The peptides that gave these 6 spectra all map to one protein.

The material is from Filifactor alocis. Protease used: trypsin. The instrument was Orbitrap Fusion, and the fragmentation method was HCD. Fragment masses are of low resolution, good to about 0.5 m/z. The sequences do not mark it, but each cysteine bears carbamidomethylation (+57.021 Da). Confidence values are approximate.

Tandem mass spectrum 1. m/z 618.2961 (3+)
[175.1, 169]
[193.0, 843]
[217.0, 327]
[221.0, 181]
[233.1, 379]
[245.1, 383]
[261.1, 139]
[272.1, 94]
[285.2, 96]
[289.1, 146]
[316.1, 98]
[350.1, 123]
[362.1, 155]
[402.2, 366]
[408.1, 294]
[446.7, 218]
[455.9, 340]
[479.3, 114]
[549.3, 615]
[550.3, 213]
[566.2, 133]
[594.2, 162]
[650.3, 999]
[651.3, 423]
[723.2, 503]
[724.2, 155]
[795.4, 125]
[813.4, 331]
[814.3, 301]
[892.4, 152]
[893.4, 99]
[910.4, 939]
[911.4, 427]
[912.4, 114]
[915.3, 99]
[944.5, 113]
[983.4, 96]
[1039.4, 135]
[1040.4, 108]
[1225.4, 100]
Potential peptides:
  GYPFYWEPYTFLNR [0.99]
Explained peaks:
- y1, 175.1
- a2, 193.0
- b2, 221.0
- b4++, 233.1
- y2-NH3, 272.1
- y2, 289.1
- y3, 402.2
- y7-H2O++, 446.7
- y7++, 455.9
- y4, 549.3
- y4 M+1, 550.3
- y5, 650.3
- y5 M+1, 651.3
- y6-H2O, 795.4
- y6, 813.4
- y7-H2O, 892.4
- y7-H2O M+1, 893.4
- y7, 910.4
- y7 M+1, 911.4
- y8, 1039.4

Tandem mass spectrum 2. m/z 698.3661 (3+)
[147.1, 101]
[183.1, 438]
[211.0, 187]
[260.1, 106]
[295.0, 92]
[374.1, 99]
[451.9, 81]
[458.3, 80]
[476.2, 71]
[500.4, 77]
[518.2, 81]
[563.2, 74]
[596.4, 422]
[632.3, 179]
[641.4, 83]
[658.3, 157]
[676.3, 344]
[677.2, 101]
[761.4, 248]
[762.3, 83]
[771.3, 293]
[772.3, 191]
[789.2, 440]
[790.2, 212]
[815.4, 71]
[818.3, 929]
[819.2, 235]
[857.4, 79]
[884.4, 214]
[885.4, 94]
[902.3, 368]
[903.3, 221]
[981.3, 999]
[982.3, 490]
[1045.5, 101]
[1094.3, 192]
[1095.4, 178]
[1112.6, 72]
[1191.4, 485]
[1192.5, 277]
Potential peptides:
  SPNTYLILPLYGENEEIK [0.99]
Explained peaks:
- y1, 147.1
- y2, 260.1
- b8++, 451.9
- b9++, 500.4
- y4, 518.2
- b5, 563.2
- y10++, 596.4
- y5, 632.3
- b6, 676.3
- b6 M+1, 677.2
- y6, 761.4
- y6 M+1, 762.3
- b7-H2O, 771.3
- b7, 789.2
- b7 M+1, 790.2
- y7, 818.3
- y7 M+1, 819.2
- b8-H2O, 884.4
- b8-H2O M+1, 885.4
- b8, 902.3
- b8 M+1, 903.3
- y8, 981.3
- y8 M+1, 982.3
- y9, 1094.3
- b10, 1112.6
- y10, 1191.4
- y10 M+1, 1192.5

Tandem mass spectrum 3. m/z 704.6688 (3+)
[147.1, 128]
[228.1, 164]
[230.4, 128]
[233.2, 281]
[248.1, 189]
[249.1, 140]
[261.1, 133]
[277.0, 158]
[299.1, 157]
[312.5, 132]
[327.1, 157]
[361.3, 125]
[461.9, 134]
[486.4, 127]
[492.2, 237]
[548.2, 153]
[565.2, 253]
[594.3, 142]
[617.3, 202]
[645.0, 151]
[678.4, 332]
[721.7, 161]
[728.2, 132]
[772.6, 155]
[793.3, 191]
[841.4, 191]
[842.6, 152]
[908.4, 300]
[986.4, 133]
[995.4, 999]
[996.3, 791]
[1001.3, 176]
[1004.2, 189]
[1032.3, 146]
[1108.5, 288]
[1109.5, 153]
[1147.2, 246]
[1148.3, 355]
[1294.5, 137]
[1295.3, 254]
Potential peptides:
  TDGQYIYYISDDSVMITK [0.99]
Explained peaks:
- y1, 147.1
- y2, 248.1
- y3, 361.3
- y4, 492.2
- b5-NH3, 548.2
- b5, 565.2
- y6, 678.4
- y7, 793.3
- b7, 841.4
- y8, 908.4
- b8-H2O, 986.4
- y9, 995.4
- y9 M+1, 996.3
- y10, 1108.5
- y10 M+1, 1109.5

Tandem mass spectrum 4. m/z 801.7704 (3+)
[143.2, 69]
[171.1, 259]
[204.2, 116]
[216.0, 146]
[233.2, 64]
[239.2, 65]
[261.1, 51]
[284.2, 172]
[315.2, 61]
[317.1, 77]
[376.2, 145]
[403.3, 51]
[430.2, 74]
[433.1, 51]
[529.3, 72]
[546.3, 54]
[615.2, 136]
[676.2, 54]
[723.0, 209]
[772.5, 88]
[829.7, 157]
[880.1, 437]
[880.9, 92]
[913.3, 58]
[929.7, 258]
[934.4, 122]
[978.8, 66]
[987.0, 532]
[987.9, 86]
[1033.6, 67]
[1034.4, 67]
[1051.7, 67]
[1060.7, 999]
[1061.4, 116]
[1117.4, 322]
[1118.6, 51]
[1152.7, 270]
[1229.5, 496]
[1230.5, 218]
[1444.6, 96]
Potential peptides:
  VAIFDVTNVSKPVVCSEQLIGK [0.99]
Explained peaks:
- a2, 143.2
- b2, 171.1
- y2, 204.2
- b4++ or y4++, 216.0
- b3, 284.2
- y3, 317.1
- a4, 403.3
- y4, 430.2
- b5, 546.3
- y11++, 615.2
- y13++, 723.0
- y14++, 772.5
- y15++, 829.7
- y16++, 880.1
- y17++, 929.7
- y8, 934.4
- y18++, 987.0
- y9, 1033.6
- y19++, 1060.7
- y20++, 1117.4
- y21++, 1152.7
- y11, 1229.5
- y11 M+1, 1230.5
- y13, 1444.6

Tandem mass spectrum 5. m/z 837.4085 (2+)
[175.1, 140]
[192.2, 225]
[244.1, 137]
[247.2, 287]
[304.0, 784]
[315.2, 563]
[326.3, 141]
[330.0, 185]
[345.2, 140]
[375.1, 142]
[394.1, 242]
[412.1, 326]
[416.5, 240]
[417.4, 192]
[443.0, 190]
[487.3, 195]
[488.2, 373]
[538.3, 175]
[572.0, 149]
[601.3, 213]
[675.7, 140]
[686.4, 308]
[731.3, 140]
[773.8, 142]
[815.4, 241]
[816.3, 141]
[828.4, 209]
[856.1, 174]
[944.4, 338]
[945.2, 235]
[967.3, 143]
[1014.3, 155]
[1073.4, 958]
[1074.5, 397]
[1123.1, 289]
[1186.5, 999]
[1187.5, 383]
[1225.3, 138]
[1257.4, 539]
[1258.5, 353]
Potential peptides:
  DGMLAIEEEAGAATPAK [0.99]
Explained peaks:
- b3, 304.0
- y3, 315.2
- y5, 487.3
- b5, 488.2
- b6, 601.3
- y8, 686.4
- y9, 815.4
- y9 M+1, 816.3
- precursor-H2O++, 828.4
- y10, 944.4
- y10 M+1, 945.2
- y11, 1073.4
- y11 M+1, 1074.5
- y12, 1186.5
- y13, 1257.4

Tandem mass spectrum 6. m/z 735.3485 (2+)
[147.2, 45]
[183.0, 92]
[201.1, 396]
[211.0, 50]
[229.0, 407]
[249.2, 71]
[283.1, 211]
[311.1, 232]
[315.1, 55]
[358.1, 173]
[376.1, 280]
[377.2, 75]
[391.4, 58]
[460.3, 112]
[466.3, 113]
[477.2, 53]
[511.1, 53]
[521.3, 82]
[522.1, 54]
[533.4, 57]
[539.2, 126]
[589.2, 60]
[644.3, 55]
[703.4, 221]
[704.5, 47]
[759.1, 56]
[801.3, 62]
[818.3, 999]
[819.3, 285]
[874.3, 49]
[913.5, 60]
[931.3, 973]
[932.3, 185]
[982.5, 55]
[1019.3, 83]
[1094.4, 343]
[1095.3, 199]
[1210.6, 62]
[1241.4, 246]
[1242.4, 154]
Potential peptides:
  EVFYLDNEQNAK [0.99]
Explained peaks:
- y1, 147.2
- a2, 201.1
- b2-H2O, 211.0
- b2, 229.0
- y3-NH3, 315.1
- b3-H2O, 358.1
- b3, 376.1
- b3 M+1, 377.2
- y4, 460.3
- y8++, 466.3
- a4, 511.1
- b4-H2O, 521.3
- b4, 539.2
- y5, 589.2
- y6, 703.4
- y6 M+1, 704.5
- y7-NH3, 801.3
- y7, 818.3
- y7 M+1, 819.3
- y8-H2O, 913.5
- y8, 931.3
- y8 M+1, 932.3
- a8, 982.5
- y9, 1094.4
- y9 M+1, 1095.3
- y10, 1241.4
- y10 M+1, 1242.4

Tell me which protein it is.
Beta propeller domain protein (HMPREF0389_01149, D6GSR2).

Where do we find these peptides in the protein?
SPNTYLILPLYGENEEIK (75-92), EVFYLDNEQNAK (109-120), DGMLAIEEEAGAATPAK (139-155), TDGQYIYYISDDSVMITK (178-195), GYPFYWEPYTFLNR (404-417), VAIFDVTNVSKPVVCSEQLIGK (562-583).

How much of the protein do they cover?
They cover 101 of 713 residues (14%).